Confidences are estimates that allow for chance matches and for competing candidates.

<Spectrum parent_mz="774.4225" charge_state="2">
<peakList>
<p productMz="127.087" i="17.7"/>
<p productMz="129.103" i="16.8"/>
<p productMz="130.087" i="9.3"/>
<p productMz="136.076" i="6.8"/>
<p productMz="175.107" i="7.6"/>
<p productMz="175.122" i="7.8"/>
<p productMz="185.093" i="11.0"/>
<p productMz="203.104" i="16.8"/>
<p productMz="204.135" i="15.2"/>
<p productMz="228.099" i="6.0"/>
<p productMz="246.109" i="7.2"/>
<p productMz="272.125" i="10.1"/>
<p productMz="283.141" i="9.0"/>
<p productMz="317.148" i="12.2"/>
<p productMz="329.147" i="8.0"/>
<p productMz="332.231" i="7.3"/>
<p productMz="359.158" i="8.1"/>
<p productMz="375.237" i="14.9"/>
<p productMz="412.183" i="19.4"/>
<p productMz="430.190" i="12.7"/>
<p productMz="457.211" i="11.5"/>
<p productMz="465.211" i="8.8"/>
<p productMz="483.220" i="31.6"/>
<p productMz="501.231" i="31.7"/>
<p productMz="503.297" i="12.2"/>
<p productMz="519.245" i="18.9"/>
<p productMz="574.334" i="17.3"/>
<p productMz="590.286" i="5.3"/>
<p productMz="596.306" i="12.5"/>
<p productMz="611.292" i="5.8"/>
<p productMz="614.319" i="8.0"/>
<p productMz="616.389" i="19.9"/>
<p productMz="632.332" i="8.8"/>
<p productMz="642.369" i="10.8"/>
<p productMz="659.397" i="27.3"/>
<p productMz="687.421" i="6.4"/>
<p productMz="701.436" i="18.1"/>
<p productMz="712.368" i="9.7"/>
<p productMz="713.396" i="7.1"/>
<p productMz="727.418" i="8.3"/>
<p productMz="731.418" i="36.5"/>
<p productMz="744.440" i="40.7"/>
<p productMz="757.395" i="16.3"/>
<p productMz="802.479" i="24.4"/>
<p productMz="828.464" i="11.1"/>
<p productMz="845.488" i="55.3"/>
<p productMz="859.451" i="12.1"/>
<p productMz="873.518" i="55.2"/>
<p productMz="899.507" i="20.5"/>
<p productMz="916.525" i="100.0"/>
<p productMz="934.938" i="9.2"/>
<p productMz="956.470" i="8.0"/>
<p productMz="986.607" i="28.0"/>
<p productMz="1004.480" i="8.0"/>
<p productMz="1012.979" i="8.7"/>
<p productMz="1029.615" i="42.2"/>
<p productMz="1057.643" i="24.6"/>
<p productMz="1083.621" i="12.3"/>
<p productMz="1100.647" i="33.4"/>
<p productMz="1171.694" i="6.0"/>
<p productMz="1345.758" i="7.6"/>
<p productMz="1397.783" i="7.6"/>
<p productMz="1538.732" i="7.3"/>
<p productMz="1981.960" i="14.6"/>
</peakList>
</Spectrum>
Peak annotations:
| m/z | ion |
|---|---|
| 129.10 | y1-H2O |
| 130.09 | y1-NH3 |
| 175.11 | a2 |
| 185.09 | b2-H2O |
| 203.10 | b2 |
| 204.14 | y2 |
| 228.10 | SSA-H2O internal |
| 246.11 | SSA internal |
| 272.13 | b3-H2O |
| 317.15 | SSAA internal |
| 359.16 | b4-H2O |
| 375.24 | y3 |
| 501.23 | b6-H2O |
| 503.30 | y4 |
| 519.25 | b6 |
| 574.33 | y5 |
| 614.32 | b7-H2O |
| 632.33 | b7 |
| 687.42 | y6 |
| 727.42 | y7-NH3 |
| 744.44 | y7 |
| 828.46 | y8-NH3 |
| 845.49 | y8 |
| 899.51 | y9-NH3 |
| 916.53 | y9 |
| 1029.62 | y10 |
| 1083.62 | y11-NH3 |
| 1100.65 | y11 |
| 1171.69 | y12 |
| 1345.76 | y14 |
Rank 1: TTSSAAIATGLAQK[+43.0058]GK (prob. 0.90)
Elemental formula: C64H114N20O24; Monoisotopic mass: 1546.8315 Da; Matched intensity: 53%; Backbone bonds with an ion: 12 of 15; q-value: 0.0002; Neutral mass: 1546.830 Da; Order taken from the database: G15-K16

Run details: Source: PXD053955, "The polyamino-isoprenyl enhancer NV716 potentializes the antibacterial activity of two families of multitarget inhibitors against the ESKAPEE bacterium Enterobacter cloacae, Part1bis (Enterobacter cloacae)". The sample originates from Enterobacter cloacae. Sample details: strain: ATCC 23355; material: cell lysate; extract: streptavidin enrichment of click-labelled proteins. Digestion of the proteins employed trypsin. Analysis was carried out on Q Exactive Plus. Note that fragments of known charge are reported as if singly charged.